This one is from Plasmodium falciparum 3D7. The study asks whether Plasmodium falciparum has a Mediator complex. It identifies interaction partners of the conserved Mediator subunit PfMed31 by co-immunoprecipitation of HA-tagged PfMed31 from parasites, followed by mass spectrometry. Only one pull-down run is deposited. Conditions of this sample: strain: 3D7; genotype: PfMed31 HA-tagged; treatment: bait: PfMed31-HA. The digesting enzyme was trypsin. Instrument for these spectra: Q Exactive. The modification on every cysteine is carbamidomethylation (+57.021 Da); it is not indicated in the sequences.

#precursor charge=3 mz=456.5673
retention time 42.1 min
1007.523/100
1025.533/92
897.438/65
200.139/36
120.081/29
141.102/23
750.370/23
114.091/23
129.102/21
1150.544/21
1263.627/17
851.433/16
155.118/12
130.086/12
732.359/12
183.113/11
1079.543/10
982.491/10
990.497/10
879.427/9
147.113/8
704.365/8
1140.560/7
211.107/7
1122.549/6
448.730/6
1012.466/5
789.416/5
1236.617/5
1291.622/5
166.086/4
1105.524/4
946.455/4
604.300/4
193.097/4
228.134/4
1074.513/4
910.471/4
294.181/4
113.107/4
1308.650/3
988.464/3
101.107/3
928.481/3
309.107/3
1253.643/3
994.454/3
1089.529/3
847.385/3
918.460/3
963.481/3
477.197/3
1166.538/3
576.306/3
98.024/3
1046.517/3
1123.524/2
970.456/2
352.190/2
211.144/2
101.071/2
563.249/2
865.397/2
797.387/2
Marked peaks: 147.113 [y(1) +K], 294.181 [y(2) +F], 928.481 [y(7)], 1025.533 [y(8) +P], 1140.560 [y(9) +D], 1253.643 [y(10) +I], 228.134 [b(2) +NI], 946.455 [b(8)], 1074.513 [b(9) +Q], 129.102 [y(1)-H2O], 130.086 [y(1)-NH3], 797.387 [y(6)-H2O], 910.471 [y(7)-H2O], 1007.523 [y(8)-H2O], 1122.549 [y(9)-H2O], 1123.524 [y(9)-NH3], 1236.617 [y(10)-NH3], 211.107 [b(2)-NH3], 200.139 [a(2)], 918.460 [a(8)], 1046.517 [a(9)], 211.144 [internal-PL], 604.300 [internal-PLLLE[Cation:Ca]], 732.359 [internal-PLLLE[Cation:Ca]Q], 101.071 [immonium Q], 101.107 [immonium K], 120.081 [immonium F]
Peptide call: NIDPLLLEQFK, carrying a calcium ion in place of two protons (+37.947 Da) at an undetermined site - fairly high
Protein: 40S ribosomal protein S8 (PF3D7_1408600, Q8IM10)
Neutral mass: 1366.680 Da